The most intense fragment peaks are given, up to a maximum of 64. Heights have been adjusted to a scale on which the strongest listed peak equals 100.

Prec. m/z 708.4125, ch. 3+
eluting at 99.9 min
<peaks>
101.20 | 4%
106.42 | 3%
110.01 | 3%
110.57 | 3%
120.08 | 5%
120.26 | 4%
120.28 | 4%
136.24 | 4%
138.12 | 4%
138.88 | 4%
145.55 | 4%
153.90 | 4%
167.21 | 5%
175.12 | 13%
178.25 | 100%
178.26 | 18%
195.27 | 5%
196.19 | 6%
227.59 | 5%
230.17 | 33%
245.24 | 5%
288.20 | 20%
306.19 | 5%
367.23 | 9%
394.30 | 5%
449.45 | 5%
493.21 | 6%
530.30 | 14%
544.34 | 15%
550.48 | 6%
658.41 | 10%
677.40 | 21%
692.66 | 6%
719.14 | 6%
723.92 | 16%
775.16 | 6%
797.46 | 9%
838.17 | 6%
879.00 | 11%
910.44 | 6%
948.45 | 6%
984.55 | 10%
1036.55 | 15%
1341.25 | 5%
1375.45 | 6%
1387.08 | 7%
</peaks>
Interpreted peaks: 175.12 -> y(1) | 288.20 -> y(2) | 677.40 -> y(5) | 1036.55 -> y(8) | 797.46 -> y(11)^2 | 879.00 -> y(12)^2 | 367.23 -> b(1) | 530.30 -> b(2) | 544.34 -> b(5)^2 | 723.92 -> b(8)^2 | 120.08 -> F immonium | 230.17 -> cleaved tag
Sequence: (+229.16)-HYISK(+229.16)PFDLFELR
Assignment confidence: 0.99
Modified residues: a TMT 6/10/11-plex tag on the N-terminus and a TMT 6/10/11-plex tag on K5
Calculated mass: 2122.1981 Da
Explained intensity: 39%
Bond coverage: 6 of 12
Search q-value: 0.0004
Protein: Stage 0 sporulation protein A homolog (Dhaf_4841, B8FZ84)
Taxon: Desulfitobacterium hafniense
Observed mass: 2122.216 Da

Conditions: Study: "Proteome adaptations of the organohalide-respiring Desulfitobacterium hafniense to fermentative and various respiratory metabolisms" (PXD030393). The sample material stems from Desulfitobacterium hafniense DCB-2. The sample: strain: DCB-2; material: cells; extract: OFF-Gel peptide fraction; fraction: 09. Enzyme: trypsin. Instrument and fragmentation method: Orbitrap Fusion Lumos, HCD.